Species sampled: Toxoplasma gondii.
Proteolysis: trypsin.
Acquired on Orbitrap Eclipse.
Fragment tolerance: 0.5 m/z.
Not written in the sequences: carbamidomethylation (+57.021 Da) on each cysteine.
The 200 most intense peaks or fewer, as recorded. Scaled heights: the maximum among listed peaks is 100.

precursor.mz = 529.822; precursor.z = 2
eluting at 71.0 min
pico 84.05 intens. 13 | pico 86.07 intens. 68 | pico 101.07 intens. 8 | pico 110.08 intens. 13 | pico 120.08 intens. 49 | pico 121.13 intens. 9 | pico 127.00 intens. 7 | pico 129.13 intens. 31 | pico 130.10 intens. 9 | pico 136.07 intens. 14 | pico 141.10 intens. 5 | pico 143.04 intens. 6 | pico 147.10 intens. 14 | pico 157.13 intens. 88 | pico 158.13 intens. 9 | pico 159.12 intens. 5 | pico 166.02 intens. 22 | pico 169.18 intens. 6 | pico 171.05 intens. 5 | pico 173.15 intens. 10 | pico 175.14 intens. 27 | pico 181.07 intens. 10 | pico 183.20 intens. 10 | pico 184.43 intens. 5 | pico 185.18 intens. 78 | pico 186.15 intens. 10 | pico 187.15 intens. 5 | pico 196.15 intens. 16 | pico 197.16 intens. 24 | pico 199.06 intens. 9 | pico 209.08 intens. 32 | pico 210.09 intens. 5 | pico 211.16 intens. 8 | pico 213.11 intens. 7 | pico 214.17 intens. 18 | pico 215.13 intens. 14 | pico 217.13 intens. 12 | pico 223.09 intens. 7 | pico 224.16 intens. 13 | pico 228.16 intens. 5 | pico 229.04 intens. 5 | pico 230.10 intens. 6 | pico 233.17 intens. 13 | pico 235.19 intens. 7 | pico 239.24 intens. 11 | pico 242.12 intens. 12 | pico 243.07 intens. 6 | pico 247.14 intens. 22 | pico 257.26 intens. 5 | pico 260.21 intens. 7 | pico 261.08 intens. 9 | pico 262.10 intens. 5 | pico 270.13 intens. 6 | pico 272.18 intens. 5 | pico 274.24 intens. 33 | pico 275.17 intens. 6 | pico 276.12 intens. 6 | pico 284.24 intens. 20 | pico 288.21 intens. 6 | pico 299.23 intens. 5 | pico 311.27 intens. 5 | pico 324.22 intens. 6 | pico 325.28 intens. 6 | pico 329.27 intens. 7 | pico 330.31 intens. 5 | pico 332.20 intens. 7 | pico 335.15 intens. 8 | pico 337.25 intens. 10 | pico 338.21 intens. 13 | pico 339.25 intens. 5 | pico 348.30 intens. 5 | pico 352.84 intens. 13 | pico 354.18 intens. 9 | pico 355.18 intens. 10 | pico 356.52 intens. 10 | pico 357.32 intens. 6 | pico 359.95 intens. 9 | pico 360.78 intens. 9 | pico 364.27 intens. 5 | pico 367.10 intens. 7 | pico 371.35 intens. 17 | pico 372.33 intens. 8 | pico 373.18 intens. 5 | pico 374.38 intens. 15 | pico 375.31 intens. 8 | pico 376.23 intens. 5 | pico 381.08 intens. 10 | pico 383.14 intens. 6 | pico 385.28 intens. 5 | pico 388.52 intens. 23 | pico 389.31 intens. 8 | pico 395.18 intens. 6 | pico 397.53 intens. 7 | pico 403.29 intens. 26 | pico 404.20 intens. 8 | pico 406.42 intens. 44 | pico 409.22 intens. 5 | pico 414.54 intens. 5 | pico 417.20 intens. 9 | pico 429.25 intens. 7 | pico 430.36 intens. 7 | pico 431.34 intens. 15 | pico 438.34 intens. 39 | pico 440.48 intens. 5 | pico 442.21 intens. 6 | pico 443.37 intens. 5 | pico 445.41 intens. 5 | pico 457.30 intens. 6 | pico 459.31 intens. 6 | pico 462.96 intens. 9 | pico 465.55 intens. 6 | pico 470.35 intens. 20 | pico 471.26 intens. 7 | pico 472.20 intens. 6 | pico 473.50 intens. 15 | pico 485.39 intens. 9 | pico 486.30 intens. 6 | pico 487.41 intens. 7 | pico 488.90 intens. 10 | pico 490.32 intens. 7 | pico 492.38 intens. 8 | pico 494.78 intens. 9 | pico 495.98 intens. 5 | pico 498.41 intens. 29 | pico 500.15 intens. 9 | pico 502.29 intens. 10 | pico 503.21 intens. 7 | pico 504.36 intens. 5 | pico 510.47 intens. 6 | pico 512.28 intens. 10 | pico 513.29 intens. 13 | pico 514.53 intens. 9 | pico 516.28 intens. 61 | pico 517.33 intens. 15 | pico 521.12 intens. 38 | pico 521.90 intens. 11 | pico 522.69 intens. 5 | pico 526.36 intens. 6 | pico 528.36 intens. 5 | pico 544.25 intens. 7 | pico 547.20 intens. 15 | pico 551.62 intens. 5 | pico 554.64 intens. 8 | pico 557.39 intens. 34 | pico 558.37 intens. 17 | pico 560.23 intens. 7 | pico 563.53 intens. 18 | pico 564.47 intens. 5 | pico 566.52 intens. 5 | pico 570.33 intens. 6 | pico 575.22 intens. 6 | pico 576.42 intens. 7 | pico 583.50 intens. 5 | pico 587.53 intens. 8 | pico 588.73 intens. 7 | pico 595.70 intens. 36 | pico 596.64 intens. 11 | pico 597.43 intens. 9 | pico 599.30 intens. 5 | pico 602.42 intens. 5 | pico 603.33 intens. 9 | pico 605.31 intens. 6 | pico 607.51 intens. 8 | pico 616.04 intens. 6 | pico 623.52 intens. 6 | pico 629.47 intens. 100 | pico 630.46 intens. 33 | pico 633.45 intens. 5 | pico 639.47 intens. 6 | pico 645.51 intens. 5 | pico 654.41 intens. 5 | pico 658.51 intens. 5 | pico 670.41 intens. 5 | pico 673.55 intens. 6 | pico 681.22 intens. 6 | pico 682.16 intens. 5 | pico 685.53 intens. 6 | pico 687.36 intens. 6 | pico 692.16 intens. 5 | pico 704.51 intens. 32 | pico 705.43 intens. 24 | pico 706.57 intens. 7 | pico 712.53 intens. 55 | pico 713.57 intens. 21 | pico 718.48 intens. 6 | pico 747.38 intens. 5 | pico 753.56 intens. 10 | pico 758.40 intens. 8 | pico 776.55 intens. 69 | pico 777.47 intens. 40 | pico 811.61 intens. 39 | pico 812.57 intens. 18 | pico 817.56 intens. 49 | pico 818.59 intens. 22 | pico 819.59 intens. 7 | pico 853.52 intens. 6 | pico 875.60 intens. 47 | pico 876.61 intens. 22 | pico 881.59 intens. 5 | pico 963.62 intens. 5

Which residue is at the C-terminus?
Arginine, symbol R.

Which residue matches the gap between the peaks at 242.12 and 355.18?
Gap 113.06: leucine or isoleucine (L/I), residue mass 113.08.

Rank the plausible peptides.
QLLFSVPVR
Reliability: 0.99

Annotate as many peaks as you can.
157.13: y1-H2O+ | 86.07: immonium L/I | 120.08: immonium F | 817.56: y7+ | 521.12: prec-H2O++ | 557.39: y5+ | 274.24: y2+ | 704.51: y6+ | 175.14: y1+ | 818.59: y7+ iso1 | 470.35: y4+ | 214.17: a2+ | 371.35: y3+ | 352.84: y6++ | 224.16: b2-H2O+ | 338.21: b3-NH3+ | 242.12: b2+ | 355.18: b3+ | 337.25: b3-H2O+ | 502.29: b4+ | 101.07: a1+ | 471.26: y4+ iso1 | 670.41: b6-H2O+

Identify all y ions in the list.
y1, y2, y3, y4, y5, y6 and y7.